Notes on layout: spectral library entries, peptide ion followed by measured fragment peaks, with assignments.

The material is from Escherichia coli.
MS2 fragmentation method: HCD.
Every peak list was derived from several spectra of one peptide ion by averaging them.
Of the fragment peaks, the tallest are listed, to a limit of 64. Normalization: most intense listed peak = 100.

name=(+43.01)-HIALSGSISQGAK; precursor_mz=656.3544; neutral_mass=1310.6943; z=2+
mass/charge,abundance,Ion
101.07,9,imm Q
110.07,50,imm H
120.08,29,
129.10,38,y1-H2O
130.09,25,y1-NH3
136.08,19,
143.12,13,
147.11,47,y1
153.08,44,a1
171.11,9,
175.12,17,
181.07,100,b1
183.15,8,
185.17,10,
186.12,8,
201.12,8,y2-NH3
204.13,5,
223.16,51,
240.10,5,
249.14,15,
251.15,38,
270.18,8,
272.09,8,
275.17,15,y3
277.13,12,
283.14,5,
294.16,61,b2
304.18,10,
320.17,18,
322.19,10,
348.17,39,
357.25,26,
365.19,43,b3
400.23,14,
403.23,9,y4
428.29,22,
442.76,5,
443.24,8,
478.28,13,b4
490.26,32,y5
507.23,13,
514.27,10,
578.27,9,
602.33,11,
634.85,26,
659.35,45,
690.37,9,y7
722.34,5,
747.40,23,y8
772.42,10,
786.34,10,
796.38,13,
834.43,54,y9
883.50,24,
884.50,52,
909.46,12,
947.51,40,y10
954.54,15,
955.54,28,
1000.54,8,y11-H2O
1018.55,82,y11
1131.64,24,y12
1165.67,10,
1198.55,15,
END
Estimated confidence: 99%

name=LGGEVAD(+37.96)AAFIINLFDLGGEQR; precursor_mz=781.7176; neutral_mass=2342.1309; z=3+
mass/charge,abundance,Ion
102.06,20,imm E
110.07,16,
112.09,13,imm R-NH3
115.05,12,internal GG
120.08,78,imm F
129.10,18,
130.09,15,
136.08,14,
143.12,26,a2
147.11,23,
158.09,11,y1-NH3
159.08,12,internal GE-CO
169.13,16,
171.11,56,b2
175.12,82,y1
183.11,13,
187.07,29,internal GE
197.13,13,
201.12,15,
244.09,46,internal GGE
260.20,13,
303.18,56,y2
311.17,13,
320.12,26,
329.18,25,a4
357.18,32,b4
471.21,14,
527.75,17,
546.27,35,y5
571.29,11,
582.26,12,
641.32,13,
651.28,33,
655.31,18,
659.35,100,y6
668.32,11,
697.86,13,
739.35,12,
757.35,27,y7-NH3
774.37,30,y7
821.41,13,
842.42,15,
842.91,21,
851.42,37,
900.43,13,y16-NH3²⁺
908.94,14,y16²⁺
921.45,30,y8
926.45,11,
935.45,16,y17-H2O²⁺
941.42,13,a10
944.45,23,y17²⁺
969.42,14,b10
985.49,11,y18-NH3²⁺
993.99,14,y18²⁺
1034.54,14,y9
1054.49,13,
1067.56,15,
1087.53,11,
1106.53,14,y21-H2O²⁺
1115.53,21,y21²⁺
1131.55,20,y10-NH3
1148.58,16,y10
1166.62,21,
1265.69,15,
END
Estimated confidence: 99%